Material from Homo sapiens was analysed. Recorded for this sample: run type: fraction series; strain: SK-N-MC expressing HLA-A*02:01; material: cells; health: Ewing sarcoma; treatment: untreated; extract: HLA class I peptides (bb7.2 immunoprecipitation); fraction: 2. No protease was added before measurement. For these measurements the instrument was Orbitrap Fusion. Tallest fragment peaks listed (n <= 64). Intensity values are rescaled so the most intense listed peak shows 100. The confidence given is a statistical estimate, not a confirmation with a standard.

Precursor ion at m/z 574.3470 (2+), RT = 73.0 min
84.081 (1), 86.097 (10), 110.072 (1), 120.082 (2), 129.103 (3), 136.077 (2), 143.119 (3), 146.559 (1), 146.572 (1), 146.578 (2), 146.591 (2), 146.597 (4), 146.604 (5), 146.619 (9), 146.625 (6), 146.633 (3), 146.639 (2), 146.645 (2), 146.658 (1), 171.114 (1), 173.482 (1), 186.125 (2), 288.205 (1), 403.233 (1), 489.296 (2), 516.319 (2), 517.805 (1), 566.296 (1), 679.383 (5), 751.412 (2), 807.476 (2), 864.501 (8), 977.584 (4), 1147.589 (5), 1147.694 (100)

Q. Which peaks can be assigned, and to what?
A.
| m/z | ion |
|---|---|
| 288.205 | y2 +RL |
| 403.233 | y3 +D |
| 516.319 | y4 +I |
| 679.383 | y5 +Y |
| 807.476 | y6 +K |
| 864.501 | y7 +G |
| 977.584 | y8 +L |
| 489.296 | y8++ |
| 171.114 | b2 +GL |
| 143.119 | a2 |
| 1147.694 | precursor |
| 84.081 | immonium K-NH3 |
| 86.097 | immonium L/I |
| 136.077 | immonium Y |

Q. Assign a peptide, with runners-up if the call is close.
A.
1) GLLGKYIDRL (0.99)

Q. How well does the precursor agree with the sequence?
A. Against the calculated m/z of 574.3453, the error is +2.9 ppm.

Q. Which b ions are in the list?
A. b2.